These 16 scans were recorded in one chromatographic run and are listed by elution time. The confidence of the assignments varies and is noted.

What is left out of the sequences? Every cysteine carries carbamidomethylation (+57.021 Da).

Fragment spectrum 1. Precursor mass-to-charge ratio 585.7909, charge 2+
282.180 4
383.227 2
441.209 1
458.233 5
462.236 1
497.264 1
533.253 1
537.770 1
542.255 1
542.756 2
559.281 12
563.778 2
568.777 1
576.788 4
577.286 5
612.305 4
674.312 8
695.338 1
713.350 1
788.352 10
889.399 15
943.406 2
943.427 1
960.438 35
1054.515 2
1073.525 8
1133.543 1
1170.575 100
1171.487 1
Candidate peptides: {"PIATNDTPEGR": "very high, 99%"}
Explained peaks: b3 282.180, b4 383.227, y4-NH3 441.209, y4 458.233, b5 497.264, y5-NH3 542.255, y5 559.281, precursor-H2O++ 576.788, precursor-NH3++ 577.286, b6 612.305, y6 674.312, b7-H2O 695.338, b7 713.350, y7 788.352, y8 889.399, y9-NH3 943.406, y9 960.438, y10 1073.525, precursor 1170.575

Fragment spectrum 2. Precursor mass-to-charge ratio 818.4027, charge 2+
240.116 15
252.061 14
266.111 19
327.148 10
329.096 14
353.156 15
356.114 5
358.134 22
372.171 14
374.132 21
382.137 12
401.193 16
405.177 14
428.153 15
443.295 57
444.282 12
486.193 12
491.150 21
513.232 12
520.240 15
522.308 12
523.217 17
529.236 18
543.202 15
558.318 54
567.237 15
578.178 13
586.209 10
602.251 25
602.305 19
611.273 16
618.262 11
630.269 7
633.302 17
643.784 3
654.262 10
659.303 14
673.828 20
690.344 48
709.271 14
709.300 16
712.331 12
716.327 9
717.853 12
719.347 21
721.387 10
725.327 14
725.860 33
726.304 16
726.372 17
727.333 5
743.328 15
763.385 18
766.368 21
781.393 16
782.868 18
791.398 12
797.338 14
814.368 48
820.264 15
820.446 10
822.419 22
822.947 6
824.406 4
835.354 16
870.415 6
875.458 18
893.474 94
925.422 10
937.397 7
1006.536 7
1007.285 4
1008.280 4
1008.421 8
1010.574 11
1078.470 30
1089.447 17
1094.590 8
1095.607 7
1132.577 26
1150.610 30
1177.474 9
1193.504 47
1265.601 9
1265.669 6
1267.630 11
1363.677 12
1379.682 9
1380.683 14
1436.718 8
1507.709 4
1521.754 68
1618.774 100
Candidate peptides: {"NAANN[Deamidated]GSIATYDPAKK": "high, 95%"}
Explained peaks: b4-H2O 353.156, int(ANN[Deamidated]G) 358.134, int(NN[Deamidated]GS) 374.132, y4 443.295, b5 486.193, y5 558.318, y13++ 690.344, y6 721.387, b8-H2O 725.327, y14++ 725.860, b8-NH3 726.304, b8 743.328, b9-NH3 797.338, b9 814.368, y8-H2O 875.458, y8 893.474, b11 1078.470, y11 1150.610, b12 1193.504, y13 1379.682, y13 isotope 1380.683, y15 1521.754

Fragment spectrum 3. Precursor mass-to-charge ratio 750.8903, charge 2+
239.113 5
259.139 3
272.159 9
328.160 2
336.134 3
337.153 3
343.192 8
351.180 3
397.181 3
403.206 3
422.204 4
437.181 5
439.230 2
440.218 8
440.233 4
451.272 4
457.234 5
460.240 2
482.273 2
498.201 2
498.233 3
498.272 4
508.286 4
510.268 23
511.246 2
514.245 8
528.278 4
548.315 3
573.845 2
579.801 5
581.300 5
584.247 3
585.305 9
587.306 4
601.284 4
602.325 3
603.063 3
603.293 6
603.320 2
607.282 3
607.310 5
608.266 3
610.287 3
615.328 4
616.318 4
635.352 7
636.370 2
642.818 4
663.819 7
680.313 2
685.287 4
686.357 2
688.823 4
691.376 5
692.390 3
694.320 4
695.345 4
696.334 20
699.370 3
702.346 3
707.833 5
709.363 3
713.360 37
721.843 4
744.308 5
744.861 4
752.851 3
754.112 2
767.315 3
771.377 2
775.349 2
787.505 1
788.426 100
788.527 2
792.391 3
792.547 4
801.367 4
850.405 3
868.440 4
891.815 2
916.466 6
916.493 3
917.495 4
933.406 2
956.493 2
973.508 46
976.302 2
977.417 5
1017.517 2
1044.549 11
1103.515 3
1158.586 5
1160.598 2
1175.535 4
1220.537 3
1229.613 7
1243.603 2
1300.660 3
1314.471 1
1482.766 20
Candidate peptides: {"SIAANAGQPGSASTIR": "very high, 99%"}
Explained peaks: b3 272.159, int(AANA) 328.160, b4 343.192, b5-H2O 439.230, b5-NH3 440.218, b5 457.234, b6-H2O 510.268, b6-NH3 511.246, b6 528.278, y12++ 579.801, b7 585.305, y7 691.376, b8-H2O 695.345, b8-NH3 696.334, b8 713.360, y8 788.426, b9-H2O 792.391, b10-NH3 850.405, y9 916.493, y9 isotope 917.495, y10-NH3 956.493, y10 973.508, y11 1044.549, y12 1158.586, y13 1229.613, y14 1300.660

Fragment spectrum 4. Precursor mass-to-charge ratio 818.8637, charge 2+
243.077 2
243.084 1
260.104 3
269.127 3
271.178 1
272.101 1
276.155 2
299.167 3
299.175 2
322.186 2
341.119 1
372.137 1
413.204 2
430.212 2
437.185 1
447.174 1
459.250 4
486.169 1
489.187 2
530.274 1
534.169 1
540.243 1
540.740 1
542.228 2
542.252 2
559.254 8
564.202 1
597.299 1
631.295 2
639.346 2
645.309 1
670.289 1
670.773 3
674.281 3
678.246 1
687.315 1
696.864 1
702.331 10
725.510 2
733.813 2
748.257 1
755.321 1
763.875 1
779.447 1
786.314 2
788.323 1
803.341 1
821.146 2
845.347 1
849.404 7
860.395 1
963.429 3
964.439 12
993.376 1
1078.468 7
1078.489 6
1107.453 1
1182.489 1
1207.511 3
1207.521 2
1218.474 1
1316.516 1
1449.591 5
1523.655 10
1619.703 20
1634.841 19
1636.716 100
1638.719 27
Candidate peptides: {"IGQMEN[Deamidated]NFGDAHFR": "moderate, 75%", "IGQMENN[Deamidated]FGDAHFR": "very low, 25%"}
The peaks do not settle the modification site.
Explained peaks (top candidate): a3 271.178, b3 299.175, y2 322.186, b4 430.212, y3 459.250, y4 530.274, b5-NH3 542.228, b5 559.254, y5 645.309, b6 674.281, y6 702.331, y12++ 733.813, b7 788.323, y7 849.404, y8 963.429, y9 1078.468, b10 1107.453, y10 1207.511, y12-NH3 1449.591, precursor 1636.716

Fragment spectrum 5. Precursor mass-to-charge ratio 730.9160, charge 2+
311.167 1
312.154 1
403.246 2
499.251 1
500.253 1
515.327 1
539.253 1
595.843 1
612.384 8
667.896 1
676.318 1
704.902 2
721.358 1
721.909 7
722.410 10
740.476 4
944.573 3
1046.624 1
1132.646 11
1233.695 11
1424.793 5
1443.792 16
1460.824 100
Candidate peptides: {"QVTSTGFKPIVQR": "very high, 99%"}
Explained peaks: b3-H2O 311.167, b3-NH3 312.154, b5-H2O 499.251, y4 515.327, y5 612.384, b7 721.358, precursor-H2O++ 721.909, precursor-NH3++ 722.410, y6 740.476, y8 944.573, y10 1132.646, y11 1233.695, precursor 1460.824

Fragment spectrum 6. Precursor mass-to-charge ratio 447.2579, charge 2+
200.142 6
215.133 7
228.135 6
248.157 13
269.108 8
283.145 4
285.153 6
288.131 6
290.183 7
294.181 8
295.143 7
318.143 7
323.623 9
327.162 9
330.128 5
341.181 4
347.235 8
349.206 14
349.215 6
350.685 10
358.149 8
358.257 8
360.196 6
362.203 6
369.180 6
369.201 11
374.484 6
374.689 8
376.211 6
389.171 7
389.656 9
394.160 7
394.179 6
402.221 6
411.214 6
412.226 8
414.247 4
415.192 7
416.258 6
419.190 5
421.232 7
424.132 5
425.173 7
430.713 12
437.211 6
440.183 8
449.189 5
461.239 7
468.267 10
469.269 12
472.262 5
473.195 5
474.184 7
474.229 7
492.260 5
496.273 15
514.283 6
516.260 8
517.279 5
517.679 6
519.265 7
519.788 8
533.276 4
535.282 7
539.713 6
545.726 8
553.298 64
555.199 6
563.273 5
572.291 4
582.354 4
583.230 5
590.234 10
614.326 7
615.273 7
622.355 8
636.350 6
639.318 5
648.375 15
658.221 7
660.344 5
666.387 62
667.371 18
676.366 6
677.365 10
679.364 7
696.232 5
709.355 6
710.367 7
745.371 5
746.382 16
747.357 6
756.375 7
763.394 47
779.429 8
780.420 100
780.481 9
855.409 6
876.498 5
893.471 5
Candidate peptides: {"INLGFTTK": "very high, 99%"}
Explained peaks: a2 200.142, b2 228.135, y2 248.157, int(NLG) 285.153, y3 349.206, y4 496.273, y5-H2O 535.282, y5 553.298, y6-H2O 648.375, y6 666.387, y7-NH3 763.394, y7 780.420

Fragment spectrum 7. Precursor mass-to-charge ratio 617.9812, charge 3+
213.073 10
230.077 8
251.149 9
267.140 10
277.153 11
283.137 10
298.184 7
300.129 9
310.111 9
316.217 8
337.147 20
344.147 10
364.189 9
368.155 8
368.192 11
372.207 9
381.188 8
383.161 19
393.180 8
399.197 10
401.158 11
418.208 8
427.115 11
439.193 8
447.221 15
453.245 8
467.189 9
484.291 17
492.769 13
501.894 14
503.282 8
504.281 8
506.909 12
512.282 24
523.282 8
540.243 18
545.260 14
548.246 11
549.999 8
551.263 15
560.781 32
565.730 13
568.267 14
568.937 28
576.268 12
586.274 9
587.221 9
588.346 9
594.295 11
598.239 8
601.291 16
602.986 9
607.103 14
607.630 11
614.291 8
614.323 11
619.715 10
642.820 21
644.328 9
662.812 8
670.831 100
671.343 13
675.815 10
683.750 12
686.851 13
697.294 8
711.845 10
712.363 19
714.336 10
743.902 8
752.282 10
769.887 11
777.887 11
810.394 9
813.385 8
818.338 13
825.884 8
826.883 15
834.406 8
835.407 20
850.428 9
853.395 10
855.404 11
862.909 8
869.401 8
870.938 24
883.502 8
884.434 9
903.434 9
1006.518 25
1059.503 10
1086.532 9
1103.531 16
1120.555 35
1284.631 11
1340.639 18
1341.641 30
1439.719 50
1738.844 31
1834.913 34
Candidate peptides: {"LANNVGYNLT[Dehydrated]GSYLNEK": "high, 85%", "something unlisted": "very low, 15%"}
Explained peaks: int(ANN) 300.129, int(SYL) 364.189, y6-H2O++ 368.192, int(ANNV) 399.197, y8++ 447.221, y4 503.282, b5 512.282, y10++ 560.781, y12++ 670.831, y13-NH3++ 711.845, y7 810.394, y15-NH3++ 825.884, y15++ 834.406, y9 1006.518, y10-NH3 1103.531, y10 1120.555, y12 1340.639, y13 1439.719, y16 1738.844

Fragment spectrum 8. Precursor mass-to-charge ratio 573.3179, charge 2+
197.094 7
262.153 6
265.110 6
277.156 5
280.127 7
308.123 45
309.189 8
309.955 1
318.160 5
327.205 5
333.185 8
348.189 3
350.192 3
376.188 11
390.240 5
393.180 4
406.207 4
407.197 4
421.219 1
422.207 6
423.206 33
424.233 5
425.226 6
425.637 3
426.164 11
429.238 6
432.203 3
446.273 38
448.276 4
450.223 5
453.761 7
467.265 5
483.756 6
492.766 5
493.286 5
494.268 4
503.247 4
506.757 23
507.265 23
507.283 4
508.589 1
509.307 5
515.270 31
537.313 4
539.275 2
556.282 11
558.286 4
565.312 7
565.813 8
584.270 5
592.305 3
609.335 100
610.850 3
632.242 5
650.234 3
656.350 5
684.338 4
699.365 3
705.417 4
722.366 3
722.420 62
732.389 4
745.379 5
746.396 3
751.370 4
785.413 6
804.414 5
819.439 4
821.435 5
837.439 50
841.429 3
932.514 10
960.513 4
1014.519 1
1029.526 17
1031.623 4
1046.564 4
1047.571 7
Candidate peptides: {"VNLD[Dehydrated]IYLASR": "very low, 30%", "something unlisted": "moderate, 70%"}
Explained peaks: b2-NH3 197.094, y2 262.153, int(IY) 277.156, b3-H2O 309.189, b3 327.205, y3 333.185, int(IYL) 390.240, b4-H2O 406.207, b4-NH3 407.197, y4-NH3 429.238, y4 446.273, a5 509.307, y9-NH3++ 515.270, b5 537.313, y5-NH3 592.305, y5 609.335, y6 722.420, y7 819.439, y8 932.514, y9-NH3 1029.526, y9 1046.564

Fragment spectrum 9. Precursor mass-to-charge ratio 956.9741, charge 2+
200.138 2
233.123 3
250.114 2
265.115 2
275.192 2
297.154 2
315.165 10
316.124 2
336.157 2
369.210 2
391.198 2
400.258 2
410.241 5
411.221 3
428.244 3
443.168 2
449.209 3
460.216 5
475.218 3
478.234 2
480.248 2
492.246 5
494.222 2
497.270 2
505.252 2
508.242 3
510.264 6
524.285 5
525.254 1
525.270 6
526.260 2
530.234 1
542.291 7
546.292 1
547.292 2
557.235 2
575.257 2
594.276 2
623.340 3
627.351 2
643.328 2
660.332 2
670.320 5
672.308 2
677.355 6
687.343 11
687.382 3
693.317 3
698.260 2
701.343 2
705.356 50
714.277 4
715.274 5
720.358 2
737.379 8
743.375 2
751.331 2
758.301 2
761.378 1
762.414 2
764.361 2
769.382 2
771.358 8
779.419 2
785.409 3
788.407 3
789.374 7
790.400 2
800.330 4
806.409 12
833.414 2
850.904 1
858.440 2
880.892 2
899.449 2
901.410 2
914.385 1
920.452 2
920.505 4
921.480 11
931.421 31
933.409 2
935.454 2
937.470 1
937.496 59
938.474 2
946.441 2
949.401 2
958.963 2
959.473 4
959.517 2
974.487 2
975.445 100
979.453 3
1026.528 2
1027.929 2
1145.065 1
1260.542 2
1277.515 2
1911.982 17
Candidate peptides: not identified

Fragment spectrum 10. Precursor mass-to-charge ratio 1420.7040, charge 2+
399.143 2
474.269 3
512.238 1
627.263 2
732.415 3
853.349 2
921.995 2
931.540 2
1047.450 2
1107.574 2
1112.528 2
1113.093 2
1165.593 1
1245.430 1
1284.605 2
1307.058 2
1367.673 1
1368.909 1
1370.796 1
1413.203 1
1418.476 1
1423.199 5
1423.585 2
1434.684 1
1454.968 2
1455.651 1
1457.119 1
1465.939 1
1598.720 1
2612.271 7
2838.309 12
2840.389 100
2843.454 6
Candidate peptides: {"N[Deamidated]IPDADPESGLGSNVGSQGLSIGSLPTTR": "low, 55%", "something unlisted": "low, 45%"}
Explained peaks: y4 474.269, b5 512.238, b6 627.263, b8 853.349, y23++ 1107.574, y27 2612.271, precursor 2840.389

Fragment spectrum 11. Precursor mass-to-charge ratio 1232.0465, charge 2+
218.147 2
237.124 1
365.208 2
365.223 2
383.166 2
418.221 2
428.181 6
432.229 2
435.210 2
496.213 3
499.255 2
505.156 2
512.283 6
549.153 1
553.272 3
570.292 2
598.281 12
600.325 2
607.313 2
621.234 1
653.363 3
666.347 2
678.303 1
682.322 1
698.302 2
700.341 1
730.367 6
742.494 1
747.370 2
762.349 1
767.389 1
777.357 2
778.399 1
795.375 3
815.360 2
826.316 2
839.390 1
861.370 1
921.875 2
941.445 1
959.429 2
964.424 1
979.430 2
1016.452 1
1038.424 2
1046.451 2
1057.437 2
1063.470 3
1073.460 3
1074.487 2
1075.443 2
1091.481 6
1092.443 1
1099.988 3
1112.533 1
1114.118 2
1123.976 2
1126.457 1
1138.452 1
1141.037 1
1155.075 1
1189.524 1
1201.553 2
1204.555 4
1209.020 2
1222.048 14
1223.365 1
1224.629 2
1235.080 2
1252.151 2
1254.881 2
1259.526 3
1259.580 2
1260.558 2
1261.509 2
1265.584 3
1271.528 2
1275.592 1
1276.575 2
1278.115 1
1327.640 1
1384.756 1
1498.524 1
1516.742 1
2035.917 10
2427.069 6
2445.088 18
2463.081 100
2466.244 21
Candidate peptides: {"TYYVATNDYLAN[Deamidated]GGDNMSFFAK": "high, 90%"}
Explained peaks: y2 218.147, a2 237.124, y3 365.223, b3 428.181, y4 512.283, a5 570.292, b5 598.281, y13-NH3++ 678.303, y6 730.367, b7-H2O 795.375, y8 959.429, y9 1016.452, a9 1063.470, y10 1073.460, b9 1091.481, y20++ 1099.988, b10 1204.555, y12 1259.526, b11 1275.592, y19 2035.917, precursor 2463.081

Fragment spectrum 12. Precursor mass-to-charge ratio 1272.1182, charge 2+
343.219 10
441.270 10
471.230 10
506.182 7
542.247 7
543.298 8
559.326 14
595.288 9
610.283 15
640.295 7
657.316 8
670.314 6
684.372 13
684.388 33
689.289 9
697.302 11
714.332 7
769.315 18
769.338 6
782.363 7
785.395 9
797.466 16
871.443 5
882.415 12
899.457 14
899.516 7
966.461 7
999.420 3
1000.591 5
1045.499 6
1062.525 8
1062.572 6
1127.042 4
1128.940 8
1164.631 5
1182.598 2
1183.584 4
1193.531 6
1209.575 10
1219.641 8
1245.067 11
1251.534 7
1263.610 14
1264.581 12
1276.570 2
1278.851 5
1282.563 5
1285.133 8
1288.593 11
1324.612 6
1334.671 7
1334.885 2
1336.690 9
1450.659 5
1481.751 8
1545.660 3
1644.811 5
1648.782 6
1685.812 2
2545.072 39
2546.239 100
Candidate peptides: {"VNNLTDELYFN[Deamidated]GYTTINVQAPR": "high, 90%"}
Explained peaks: b6-NH3 640.295, b6 657.316, y6 684.372, b7-NH3 769.338, y7 797.466, b8-NH3 882.415, b8 899.457, b9-NH3 1045.499, b9 1062.525, b10 1209.575, y11 1219.641, precursor-NH3++ 1263.610, b11 1324.612, y12 1334.671, y13 1481.751, y14 1644.811

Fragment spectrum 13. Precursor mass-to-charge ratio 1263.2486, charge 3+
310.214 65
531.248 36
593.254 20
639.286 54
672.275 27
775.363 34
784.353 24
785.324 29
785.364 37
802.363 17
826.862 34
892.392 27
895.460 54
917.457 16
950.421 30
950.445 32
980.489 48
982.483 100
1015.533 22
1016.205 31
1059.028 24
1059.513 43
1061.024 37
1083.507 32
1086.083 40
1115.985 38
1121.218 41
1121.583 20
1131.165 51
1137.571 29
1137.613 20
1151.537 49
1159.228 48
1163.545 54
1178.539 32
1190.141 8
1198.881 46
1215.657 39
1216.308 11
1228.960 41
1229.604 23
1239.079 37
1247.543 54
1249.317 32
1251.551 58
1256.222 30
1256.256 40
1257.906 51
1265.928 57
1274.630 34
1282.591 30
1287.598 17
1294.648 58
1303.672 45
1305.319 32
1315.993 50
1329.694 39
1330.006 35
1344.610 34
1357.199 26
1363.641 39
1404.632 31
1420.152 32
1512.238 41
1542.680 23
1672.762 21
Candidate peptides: {"VENTSGDVFTFNETEPGVYVCTN[Deamidated]FVPVIDMDYK": "very low, 25%", "VENTSGDVFTFN[Deamidated]ETEPGVYVCTNFVPVIDMDYK": "very low, 15%", "VENTSGDVFTFNETEPGVYVCTNFVPVIDMDYK as its M+1 isotope": "very low, 10%", "something unlisted": "low, 50%"}
Explained peaks (top candidate): b5 531.248, y6 784.353, b8-NH3 785.324, b8 802.363, y8 980.489, y16++ 982.483, y18++ 1059.513, y21++ 1239.079, y22-NH3++ 1287.598, y24++ 1420.152, y29++ 1672.762

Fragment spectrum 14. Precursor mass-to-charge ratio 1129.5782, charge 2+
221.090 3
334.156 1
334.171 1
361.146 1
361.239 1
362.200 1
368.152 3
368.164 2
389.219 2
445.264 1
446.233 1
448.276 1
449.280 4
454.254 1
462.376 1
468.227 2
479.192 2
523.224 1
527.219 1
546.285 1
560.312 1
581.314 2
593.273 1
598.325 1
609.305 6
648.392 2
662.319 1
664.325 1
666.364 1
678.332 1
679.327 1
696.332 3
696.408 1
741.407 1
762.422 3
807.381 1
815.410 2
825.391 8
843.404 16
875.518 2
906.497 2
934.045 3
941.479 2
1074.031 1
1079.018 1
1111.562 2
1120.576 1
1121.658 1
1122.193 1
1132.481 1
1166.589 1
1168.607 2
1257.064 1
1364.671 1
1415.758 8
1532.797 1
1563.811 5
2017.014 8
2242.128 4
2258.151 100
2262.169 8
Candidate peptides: {"IQFGYSFPQEWINSISLTK": "very high, 99%"}
Explained peaks: y3 361.239, b3 389.219, b4 446.233, y4 448.276, b5 609.305, y6 648.392, b6-H2O 678.332, b6 696.332, y7 762.422, a7 815.410, b7-H2O 825.391, b7 843.404, y8 875.518, precursor-H2O++ 1120.576, y12 1415.758, y17 2017.014, precursor 2258.151

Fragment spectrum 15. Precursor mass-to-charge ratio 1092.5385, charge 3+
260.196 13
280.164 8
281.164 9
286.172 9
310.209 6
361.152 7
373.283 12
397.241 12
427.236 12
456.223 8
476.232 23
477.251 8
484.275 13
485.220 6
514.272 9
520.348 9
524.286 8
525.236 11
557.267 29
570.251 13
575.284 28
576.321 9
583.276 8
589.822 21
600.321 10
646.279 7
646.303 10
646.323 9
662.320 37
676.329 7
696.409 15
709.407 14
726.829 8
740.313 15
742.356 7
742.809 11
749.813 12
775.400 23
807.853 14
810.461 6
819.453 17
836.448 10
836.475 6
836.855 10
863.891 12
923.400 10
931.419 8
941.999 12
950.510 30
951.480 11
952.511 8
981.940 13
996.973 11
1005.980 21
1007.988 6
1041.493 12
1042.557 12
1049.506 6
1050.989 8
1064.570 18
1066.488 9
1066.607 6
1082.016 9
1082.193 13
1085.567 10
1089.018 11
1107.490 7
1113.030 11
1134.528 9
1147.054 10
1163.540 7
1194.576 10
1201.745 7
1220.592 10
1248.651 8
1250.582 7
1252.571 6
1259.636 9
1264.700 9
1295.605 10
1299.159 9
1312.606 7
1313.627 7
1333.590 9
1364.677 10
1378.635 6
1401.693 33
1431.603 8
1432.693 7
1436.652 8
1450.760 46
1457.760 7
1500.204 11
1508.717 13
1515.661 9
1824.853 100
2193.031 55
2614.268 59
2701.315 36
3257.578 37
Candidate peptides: {"GTMALTSPSCTSFSSPIVWSINNQGMFILK as its M+1 isotope": "high, 85%", "something unlisted": "very low, 15%"}
Explained peaks: y2 260.196, b4 361.152, y3 373.283, b5-H2O 456.223, y4 520.348, b6-H2O 557.267, b6 575.284, b7 662.320, int(PIVWSI) 696.409, y13++ 775.400, y7-NH3 819.453, y7 836.475, y8 950.510, y9 1064.570, b11 1107.490, y12 1450.760, b15 1515.661, b18 1824.853, b21-H2O 2193.031

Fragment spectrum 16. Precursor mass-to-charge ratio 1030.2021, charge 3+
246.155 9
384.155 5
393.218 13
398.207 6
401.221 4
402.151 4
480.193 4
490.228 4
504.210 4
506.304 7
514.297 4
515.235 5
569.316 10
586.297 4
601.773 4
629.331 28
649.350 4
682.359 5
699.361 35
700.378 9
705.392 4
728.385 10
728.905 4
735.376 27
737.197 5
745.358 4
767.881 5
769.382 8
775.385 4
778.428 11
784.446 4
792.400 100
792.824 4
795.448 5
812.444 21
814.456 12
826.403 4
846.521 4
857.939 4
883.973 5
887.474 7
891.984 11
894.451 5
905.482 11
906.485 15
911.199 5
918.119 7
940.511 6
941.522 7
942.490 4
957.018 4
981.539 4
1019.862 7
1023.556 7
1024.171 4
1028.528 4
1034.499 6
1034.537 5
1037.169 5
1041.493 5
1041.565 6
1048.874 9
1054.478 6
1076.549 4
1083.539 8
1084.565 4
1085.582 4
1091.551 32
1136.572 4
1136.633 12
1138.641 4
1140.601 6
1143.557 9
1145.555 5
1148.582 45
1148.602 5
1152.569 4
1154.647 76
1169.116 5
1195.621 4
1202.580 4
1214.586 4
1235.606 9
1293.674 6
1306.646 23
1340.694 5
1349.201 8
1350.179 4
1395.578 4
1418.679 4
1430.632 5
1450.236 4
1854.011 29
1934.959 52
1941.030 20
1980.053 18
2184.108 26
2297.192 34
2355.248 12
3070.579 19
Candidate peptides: {"APSSTAALLQTIPGFVVEASGGEIGNN[Deamidated]LFAR": "moderate, 65%", "APSSTAALLQTIPGFVVEASGGEIGN[Deamidated]NLFAR": "very low, 35%"}
The peaks do not settle the modification site.
Explained peaks (top candidate): y2 246.155, y3 393.218, int(PGFV) 401.221, int(NN[Deamidated]LF) 490.228, y4 506.304, int(PGFVVE) 629.331, b8 699.361, y6 735.376, y15++ 767.881, y7-NH3 775.385, y7 792.400, b9 812.444, y8 905.482, b10 940.511, b11-H2O 1023.556, y9 1034.537, b11 1041.565, y10 1091.551, b12-H2O 1136.633, y11 1148.582, b12 1154.647, y23++ 1195.621, y12 1235.606, y13 1306.646, y14-NH3 1418.679, b19 1854.011, y19 1934.959, b20 1941.030, b21-H2O 1980.053, b23 2184.108, b24 2297.192

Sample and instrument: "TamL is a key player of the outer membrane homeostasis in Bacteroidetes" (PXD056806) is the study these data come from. In terms of species, the sample is from Flavobacterium johnsoniae. Conditions of this sample: medium: CYE medium. Protease for the digest: trypsin. Tandem mass spectra were obtained on timsTOF Pro.